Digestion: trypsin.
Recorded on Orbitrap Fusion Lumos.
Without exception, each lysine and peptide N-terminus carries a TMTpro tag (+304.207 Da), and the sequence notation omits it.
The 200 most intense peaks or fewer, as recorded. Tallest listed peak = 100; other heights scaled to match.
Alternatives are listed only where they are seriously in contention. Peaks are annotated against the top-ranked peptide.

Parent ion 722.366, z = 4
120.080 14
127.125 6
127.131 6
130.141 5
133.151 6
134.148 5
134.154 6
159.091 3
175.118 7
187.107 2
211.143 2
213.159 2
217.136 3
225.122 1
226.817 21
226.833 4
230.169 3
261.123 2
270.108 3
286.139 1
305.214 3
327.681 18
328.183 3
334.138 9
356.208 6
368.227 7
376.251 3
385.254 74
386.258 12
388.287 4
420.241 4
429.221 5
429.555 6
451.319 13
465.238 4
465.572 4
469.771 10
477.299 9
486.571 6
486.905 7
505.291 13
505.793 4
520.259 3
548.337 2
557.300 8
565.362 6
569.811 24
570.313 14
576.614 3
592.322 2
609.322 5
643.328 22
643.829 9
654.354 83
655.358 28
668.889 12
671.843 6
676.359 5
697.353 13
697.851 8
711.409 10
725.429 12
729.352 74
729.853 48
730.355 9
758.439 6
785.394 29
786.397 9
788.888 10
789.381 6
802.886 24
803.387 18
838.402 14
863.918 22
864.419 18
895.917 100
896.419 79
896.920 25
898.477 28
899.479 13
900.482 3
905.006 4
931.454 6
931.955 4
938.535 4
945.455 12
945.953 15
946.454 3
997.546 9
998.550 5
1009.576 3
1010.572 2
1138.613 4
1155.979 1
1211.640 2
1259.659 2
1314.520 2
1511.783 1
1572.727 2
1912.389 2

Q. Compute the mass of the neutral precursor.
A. The neutral mass is 2885.435 Da, from (m/z − 1.00728) × 4.

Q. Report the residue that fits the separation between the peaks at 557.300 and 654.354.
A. The gap comes to 97.054. The residue that fits is proline (P), residue mass 97.053.

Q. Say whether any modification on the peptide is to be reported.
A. Yes. The peptide carries the following: oxidation on M9.

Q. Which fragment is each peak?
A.
mz,ion
120.080,immonium F
127.125,reporter ion
127.131,reporter ion
130.141,reporter ion
133.151,reporter ion
134.148,reporter ion
134.154,reporter ion
175.118,y1+
211.143,int(PL)
213.159,int(VL)
270.108,int(PGD)
286.139,int(ADV)
305.214,intact tag
327.681,y6++
328.183,y6++ isotope
334.138,int(DFA)
356.208,b4++
368.227,y3-NH3+
376.251,b1+
385.254,y3+
386.258,y3+ isotope
469.771,b6++
477.299,b2+
505.291,b7++
505.793,b7++ isotope
557.300,y5+
569.811,b8++
570.313,b8++ isotope
643.328,b9++
643.829,b9++ isotope
654.354,y6+
655.358,y6+ isotope
671.843,b10++
711.409,b4+
729.352,b11++
729.853,b11++ isotope
730.355,b11++ 2nd isotope
785.394,y7+
786.397,y7+ isotope
802.886,b12++
803.387,b12++ isotope
838.402,b13++
895.917,b14++
896.419,b14++ isotope
896.920,b14++ 2nd isotope
898.477,y8+
899.479,y8+ isotope
900.482,y8+ 2nd isotope
938.535,b6+
945.455,b15++
945.953,b15++ isotope
946.454,b15++ 2nd isotope
997.546,y9+
998.550,y9+ isotope
1009.576,b7+
1010.572,b7+ isotope
1138.613,b8+
1211.640,y11+

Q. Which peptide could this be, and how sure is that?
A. ATPHINAEM[Oxidation]GDFADVVLMPGDPLR
Estimated probability: 0.99
Other possibilities: n/a

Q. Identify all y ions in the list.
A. y1, y3, y5, y6, y7, y8, y9 and y11.

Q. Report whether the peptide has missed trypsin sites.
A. It has none.

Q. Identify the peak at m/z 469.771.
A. At m/z 469.771 the ion is b6++, which denotes the first 6 residues (ATPHIN), charge 2+.

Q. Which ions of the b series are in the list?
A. b1, b2, b4, b6, b7, b8, b9, b10, b11, b12, b13, b14 and b15.